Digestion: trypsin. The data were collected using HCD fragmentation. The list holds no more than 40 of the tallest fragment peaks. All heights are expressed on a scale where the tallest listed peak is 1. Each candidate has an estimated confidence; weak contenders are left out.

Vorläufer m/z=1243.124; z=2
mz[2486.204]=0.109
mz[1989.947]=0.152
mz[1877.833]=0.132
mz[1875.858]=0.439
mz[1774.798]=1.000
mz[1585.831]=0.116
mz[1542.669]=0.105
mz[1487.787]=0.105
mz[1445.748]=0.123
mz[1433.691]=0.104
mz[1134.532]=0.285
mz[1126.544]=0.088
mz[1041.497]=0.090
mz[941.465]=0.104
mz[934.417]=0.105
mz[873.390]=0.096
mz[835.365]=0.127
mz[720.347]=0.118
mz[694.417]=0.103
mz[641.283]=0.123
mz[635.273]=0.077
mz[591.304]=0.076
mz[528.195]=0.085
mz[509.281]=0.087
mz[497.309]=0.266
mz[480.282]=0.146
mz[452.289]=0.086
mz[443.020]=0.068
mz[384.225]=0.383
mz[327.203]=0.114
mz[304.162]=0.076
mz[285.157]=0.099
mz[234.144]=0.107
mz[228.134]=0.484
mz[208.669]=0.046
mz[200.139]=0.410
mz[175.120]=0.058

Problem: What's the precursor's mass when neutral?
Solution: It is 2484.233 Da, since (m/z − 1.00728) × 2 gives that value.

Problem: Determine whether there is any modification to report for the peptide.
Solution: No, there is none to report.

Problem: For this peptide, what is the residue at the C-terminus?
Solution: K, lysine.

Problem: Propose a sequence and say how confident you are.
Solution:
- NIVGLLTPDEGEIWIDEEEVSK, 99%

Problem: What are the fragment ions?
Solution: 200.139: a2; 228.134: b2; 234.144: y2; 327.203: b3; 384.225: b4; 480.282: b5-17; 497.309: b5; 528.195: int. PDEGE; 591.304: y5; 641.283: int. PDEGEI; 694.417: b7-17; 720.347: y6; 835.365: y7; 1134.532: y9; 1433.691: y12; 1774.798: y15; 1875.858: y16

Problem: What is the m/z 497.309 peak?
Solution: m/z 497.309 is due to b5, that is, the first 5 residues (NIVGL), charge 1+.